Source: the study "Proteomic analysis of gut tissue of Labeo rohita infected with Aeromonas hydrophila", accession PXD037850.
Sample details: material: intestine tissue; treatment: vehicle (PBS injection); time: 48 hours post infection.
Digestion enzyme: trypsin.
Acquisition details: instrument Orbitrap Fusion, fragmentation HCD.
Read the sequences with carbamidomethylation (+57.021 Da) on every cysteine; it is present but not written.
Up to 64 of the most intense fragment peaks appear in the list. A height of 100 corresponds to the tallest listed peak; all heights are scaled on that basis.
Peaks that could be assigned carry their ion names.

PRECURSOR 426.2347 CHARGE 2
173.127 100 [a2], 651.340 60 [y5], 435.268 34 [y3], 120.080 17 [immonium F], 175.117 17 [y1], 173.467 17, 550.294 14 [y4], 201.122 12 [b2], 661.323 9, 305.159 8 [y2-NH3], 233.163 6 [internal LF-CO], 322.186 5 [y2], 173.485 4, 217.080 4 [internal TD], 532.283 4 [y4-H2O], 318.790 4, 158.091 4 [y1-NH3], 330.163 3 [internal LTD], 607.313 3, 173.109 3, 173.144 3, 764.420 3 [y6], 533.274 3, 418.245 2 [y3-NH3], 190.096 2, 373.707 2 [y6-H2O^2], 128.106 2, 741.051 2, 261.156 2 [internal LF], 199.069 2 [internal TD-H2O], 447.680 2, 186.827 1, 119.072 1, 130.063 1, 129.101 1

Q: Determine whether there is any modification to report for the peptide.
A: No, nothing to report.

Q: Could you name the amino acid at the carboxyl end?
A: R, that is, arginine.

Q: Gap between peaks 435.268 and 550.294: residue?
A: It works out to 115.026, which fits aspartate (D) (residue mass 115.027).

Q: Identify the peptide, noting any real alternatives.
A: SLTDLFR [very strong, 99%]

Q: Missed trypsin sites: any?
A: There are none.

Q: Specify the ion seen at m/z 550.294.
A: m/z 550.294: y4, the last 4 residues (DLFR), charge 1+.

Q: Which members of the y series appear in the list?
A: y1, y2, y3, y4, y5 and y6.